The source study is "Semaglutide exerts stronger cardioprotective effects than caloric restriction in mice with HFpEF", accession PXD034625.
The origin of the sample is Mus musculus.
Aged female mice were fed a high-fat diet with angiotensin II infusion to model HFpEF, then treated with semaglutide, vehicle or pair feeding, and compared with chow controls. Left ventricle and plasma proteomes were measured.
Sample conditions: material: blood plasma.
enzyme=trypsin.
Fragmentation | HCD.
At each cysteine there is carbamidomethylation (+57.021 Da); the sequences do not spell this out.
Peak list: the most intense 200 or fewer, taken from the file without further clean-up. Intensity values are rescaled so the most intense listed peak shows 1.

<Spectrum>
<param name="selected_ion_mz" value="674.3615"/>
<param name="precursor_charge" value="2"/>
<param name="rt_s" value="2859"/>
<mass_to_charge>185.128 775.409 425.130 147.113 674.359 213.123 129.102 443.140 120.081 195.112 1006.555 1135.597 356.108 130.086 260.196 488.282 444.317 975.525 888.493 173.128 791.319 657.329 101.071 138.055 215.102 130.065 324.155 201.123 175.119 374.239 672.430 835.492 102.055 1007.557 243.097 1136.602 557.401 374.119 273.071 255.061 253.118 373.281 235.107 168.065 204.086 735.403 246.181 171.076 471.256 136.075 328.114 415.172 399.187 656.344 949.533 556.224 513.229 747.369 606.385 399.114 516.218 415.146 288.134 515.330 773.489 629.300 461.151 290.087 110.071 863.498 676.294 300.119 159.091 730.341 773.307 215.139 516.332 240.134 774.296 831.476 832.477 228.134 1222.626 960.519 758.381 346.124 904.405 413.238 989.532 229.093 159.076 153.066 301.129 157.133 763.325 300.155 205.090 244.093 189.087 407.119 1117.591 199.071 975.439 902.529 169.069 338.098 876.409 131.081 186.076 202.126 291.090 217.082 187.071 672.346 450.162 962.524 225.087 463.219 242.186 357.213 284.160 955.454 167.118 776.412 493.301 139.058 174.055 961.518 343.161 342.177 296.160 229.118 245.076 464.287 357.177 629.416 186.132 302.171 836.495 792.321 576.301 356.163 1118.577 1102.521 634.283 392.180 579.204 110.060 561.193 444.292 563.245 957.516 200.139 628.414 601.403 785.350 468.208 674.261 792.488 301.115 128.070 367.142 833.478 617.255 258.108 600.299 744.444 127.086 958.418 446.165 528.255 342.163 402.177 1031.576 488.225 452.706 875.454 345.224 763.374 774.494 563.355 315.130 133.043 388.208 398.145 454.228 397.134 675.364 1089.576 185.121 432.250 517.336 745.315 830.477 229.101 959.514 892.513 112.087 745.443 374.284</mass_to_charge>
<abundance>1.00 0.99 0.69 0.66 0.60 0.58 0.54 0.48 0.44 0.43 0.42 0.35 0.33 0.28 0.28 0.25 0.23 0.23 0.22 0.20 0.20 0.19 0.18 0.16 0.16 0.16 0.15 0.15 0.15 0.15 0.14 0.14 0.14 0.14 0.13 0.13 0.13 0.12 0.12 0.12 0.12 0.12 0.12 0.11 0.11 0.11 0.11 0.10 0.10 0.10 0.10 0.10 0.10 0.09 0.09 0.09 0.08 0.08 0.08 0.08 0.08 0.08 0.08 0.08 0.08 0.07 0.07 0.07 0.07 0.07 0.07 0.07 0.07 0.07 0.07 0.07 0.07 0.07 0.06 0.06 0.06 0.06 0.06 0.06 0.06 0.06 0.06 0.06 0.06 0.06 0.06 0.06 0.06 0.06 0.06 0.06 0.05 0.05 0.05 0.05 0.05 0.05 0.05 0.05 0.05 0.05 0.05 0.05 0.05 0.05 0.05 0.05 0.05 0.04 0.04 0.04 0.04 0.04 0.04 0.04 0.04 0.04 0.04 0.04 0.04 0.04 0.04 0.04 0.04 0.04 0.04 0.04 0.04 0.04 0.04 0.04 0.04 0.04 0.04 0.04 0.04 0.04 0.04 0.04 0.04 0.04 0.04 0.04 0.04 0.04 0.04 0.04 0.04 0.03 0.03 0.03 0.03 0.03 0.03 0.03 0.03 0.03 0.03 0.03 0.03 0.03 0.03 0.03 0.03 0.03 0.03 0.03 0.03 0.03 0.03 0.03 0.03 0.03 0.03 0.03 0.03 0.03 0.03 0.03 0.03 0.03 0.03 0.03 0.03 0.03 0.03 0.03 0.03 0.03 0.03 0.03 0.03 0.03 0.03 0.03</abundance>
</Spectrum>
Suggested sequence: [Delta:H(2)C(2)]-VSEGNYDIALIK, probability 85%
Theoretical neutral mass: 1346.7082 Da
Precursor mass error: +0.2 ppm
Backbone bonds with an ion: 11 of 11
Protein match: Plasma kallikrein (Klkb1, P26262)
Position in protein: 477-488
Species: Mus musculus
Precursor neutral mass: 1346.708 Da
Order not fixed by the main ion series: none
Peak assignments: 185.128 (a2+), 147.113 (y1+), 674.359 (prec++), 213.123 (b2+), 129.102 (y1-H2O+), 195.112 (b2-H2O+), 1006.555 (y9+), 1135.597 (y10+), 130.086 (y1-NH3+), 260.196 (y2+), 444.317 (y4+), 791.319 (b7+), 324.155 (b3-H2O+), 672.430 (y6+), 835.492 (y7+), 102.055 (E immonium), 1007.557 (y9+ isotope), 1136.602 (y10+ isotope), 557.401 (y5+), 373.281 (y3+), 136.075 (Y immonium), 399.187 (b4+), 949.533 (y8+), 513.229 (b5+), 676.294 (b6+), 773.307 (b7-H2O+), 774.296 (b7-NH3+), 1222.626 (y11+), 904.405 (b8+), 413.238 (internal DIAL), 989.532 (y9-NH3+), 763.325 (a7+), 300.155 (internal DIA), 1117.591 (y10-H2O+), 975.439 (b9+), 876.409 (a8+), 450.162 (internal GNYD), 463.219 (internal YDIA), 242.186 (y2-H2O+), 186.132 (a2+ isotope), 836.495 (y7+ isotope), 792.321 (b7+ isotope), 1118.577 (y10-NH3+), 392.180 (internal YDI), 301.115 (internal EGN), 958.418 (b9-NH3+), 342.163 (b3+), 374.284 (y3+ isotope)